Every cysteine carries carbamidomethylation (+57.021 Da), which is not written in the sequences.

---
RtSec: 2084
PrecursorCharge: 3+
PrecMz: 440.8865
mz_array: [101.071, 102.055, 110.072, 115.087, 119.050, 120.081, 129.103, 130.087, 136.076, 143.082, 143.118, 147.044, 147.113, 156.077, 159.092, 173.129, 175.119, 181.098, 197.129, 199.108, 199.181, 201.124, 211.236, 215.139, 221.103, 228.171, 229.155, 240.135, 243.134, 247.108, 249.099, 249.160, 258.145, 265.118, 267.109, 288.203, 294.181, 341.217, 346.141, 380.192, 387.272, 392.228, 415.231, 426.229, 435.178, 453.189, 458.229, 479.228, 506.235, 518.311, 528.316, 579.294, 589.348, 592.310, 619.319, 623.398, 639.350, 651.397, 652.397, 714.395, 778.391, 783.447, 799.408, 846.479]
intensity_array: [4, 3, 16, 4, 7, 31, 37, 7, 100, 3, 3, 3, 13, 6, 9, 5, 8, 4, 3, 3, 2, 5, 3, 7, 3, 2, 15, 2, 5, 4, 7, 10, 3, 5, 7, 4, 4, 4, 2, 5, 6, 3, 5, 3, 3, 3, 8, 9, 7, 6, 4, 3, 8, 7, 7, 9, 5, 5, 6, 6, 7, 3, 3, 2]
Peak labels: 147.113 [y1 +K] | 479.228 [y4 +GM[+15.9949]Q] | 592.310 [y5 +L] | 778.391 [y6 +W] | 458.229 [y7^2 +H] | 579.294 [y9^2 +LE] | 129.103 [y1-18] | 130.087 [y1-17] | 258.145 [y2-17] | 415.231 [y4-64] | 528.316 [y5-64] | 714.395 [y6-64] | 426.229 [y7-64^2] | 249.160 [a2] | 380.192 [int(LEH)] | 435.178 [int(EHW-18)] | 453.189 [int(EHW)] | 101.071 [Q immonium] | 102.055 [E immonium] | 110.072 [H immonium] | 136.076 [Y immonium] | 159.092 [W immonium]
Proposed peptide: YLEHWLGM[+15.9949]QK
Chance of being right: 99%
Molecular formula: C61H89N15O16S; Calculated mass: 1319.6332 Da; Mass error: +3.3 ppm; Share of listed intensity explained: 53%; Bond coverage: 6 of 9; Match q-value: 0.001; Measured neutral mass: 1319.638 Da; Order taken from the database: L2-E3, G7-Q9

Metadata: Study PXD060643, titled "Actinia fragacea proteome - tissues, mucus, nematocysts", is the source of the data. The sample was prepared from Actinia fragacea. Conditions of this sample: extract: SDT buffer protein extract, trypsin digest. The digesting enzyme was trypsin. These are HCD spectra acquired on Q Exactive HF.